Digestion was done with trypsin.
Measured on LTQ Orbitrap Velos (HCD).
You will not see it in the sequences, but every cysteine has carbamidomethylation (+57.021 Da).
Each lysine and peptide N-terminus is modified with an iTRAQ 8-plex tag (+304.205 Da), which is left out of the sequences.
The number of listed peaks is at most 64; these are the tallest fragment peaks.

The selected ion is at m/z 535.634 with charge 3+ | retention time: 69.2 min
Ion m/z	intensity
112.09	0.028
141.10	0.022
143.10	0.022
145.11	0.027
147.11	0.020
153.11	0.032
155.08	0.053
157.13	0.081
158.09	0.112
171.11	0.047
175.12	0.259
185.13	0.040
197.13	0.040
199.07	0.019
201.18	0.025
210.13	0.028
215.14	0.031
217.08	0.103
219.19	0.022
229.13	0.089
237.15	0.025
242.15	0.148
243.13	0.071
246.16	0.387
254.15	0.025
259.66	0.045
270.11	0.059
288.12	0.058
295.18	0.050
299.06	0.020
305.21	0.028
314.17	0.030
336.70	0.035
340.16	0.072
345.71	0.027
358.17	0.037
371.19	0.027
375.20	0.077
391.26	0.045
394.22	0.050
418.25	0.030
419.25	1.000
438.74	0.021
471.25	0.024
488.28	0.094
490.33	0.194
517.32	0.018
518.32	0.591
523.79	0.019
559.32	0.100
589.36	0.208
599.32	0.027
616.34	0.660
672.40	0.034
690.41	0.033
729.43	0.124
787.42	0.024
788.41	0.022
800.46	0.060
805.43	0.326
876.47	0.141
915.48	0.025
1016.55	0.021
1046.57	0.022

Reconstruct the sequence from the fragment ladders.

With m/z 535.634 and charge 3+, the precursor has a neutral mass of 1603.880 Da.

In the y series, reading runs from the C-terminus and begins at water plus a proton (19.018):
y1 175.12: +156.10 = R
y2 246.16: +71.04 = A
y3 375.20: +129.04 = E
y4 488.28: +113.08 = L/I
y5 559.32: +71.04 = A
y6 616.34: +57.02 = G
y7 729.43: +113.09 = L/I
y8 800.46: +71.03 = A
y9 915.48: +115.02 = D
y10 1016.55: +101.07 = T
The whole peptide (MH+) lies 588.34 above the last y ion, matching tentatively F + H, after taking off the terminal +304.21, order unknown

Reading the b ions from the N-terminus, with a proton (1.007) as the start:
b1 419.25: +418.24 = N with the terminal +304.21
b2 518.32: +99.07 = V
b3 589.36: +71.04 = A
b4 690.41: +101.05 = T
b5 805.43: +115.02 = D
b6 876.47: +71.04 = A
b8 1046.57: +170.10 = tentatively A + V, or G + L/I, order unknown

The peptide assignment is NVATDALGALEAR, for which the calculated mass is 1603.884 Da. The mass differences alone cannot distinguish L from I.

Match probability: 0.99
Peak assignments:
imm R-NH3 112.09
int(AL-CO) 157.13
y1-NH3 158.09
int(VA) 171.11
y1 175.12
int(AL) 185.13
int(TD-H2O) 199.07
int(LE-CO) 215.14
int(TD) 217.08
y2-NH3 229.13
int(ALG) 242.15
int(LE) 243.13
y2 246.16
int(ATD-H2O) 270.11
int(ATD) 288.12
int(ALE) 314.17
y3-NH3 358.17
int(GALE) 371.19
y3 375.20
a1 391.26
b1 419.25
y4-NH3 471.25
y4 488.28
a2 490.33
b2 518.32
y5 559.32
b3 589.36
y6-NH3 599.32
y6 616.34
b4-H2O 672.40
b4 690.41
y7 729.43
b5-H2O 787.42
b5-NH3 788.41
y8 800.46
b5 805.43
b6 876.47
y9 915.48
y10 1016.55
b8 1046.57